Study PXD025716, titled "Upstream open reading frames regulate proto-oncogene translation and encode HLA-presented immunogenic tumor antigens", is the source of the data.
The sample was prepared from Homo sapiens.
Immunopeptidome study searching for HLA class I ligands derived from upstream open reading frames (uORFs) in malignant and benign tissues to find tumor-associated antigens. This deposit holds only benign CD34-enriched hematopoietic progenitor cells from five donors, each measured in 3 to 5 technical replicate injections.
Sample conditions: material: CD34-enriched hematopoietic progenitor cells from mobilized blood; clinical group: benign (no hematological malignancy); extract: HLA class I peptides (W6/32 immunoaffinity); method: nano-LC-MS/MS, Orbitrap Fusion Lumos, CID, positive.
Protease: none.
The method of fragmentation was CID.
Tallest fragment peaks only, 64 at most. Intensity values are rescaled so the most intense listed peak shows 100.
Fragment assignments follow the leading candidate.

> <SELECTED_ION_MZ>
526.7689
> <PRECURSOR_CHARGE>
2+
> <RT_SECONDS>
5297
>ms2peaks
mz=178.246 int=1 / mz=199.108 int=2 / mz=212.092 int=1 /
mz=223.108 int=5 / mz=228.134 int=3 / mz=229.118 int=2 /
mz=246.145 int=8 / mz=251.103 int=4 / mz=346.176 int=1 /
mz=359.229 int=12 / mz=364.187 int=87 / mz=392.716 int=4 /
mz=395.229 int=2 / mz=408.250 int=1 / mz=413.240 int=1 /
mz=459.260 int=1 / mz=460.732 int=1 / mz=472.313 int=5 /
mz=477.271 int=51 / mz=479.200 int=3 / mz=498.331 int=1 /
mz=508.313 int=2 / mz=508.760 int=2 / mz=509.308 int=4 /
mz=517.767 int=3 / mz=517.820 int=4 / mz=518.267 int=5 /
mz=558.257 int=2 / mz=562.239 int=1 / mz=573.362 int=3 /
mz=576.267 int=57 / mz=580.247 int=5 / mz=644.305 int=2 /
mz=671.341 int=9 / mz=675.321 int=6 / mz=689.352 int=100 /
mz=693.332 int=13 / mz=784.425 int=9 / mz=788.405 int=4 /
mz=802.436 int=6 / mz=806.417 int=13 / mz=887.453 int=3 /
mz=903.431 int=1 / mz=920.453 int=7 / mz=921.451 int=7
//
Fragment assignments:
- 364.187: y3
- 477.271: y4
- 802.436: y7
- 251.103: b2
- 576.267: b5
- 689.352: b6
- 887.453: b8
- 346.176: y3-H2O
- 459.260: y4-H2O
- 784.425: y7-H2O
- 558.257: b5-H2O
- 671.341: b6-H2O
- 223.108: a2
- 517.767: parent-H2O²⁺
- 199.108: internal-PT
- 229.118: internal-DL
Leading candidate: SYPDLLPTF, probability 99%
Mods: none | Molecular formula: C51H73N9O15 | Calculated mass: 1051.5226 Da | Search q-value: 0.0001 | From protein: Eukaryotic translation initiation factor 2D (EIF2D, P41214) | Position in protein: 88-96 | Precursor neutral mass: 1051.523 Da
Probable co-eluting peptide: SLM(+15.99)MTIINL/2 at m/z 526.28, with y2 246.145, y3 359.229, y4 472.313, b4 479.200, y5 573.362, b5 580.247, b6 693.332, b7 806.417, b8 920.453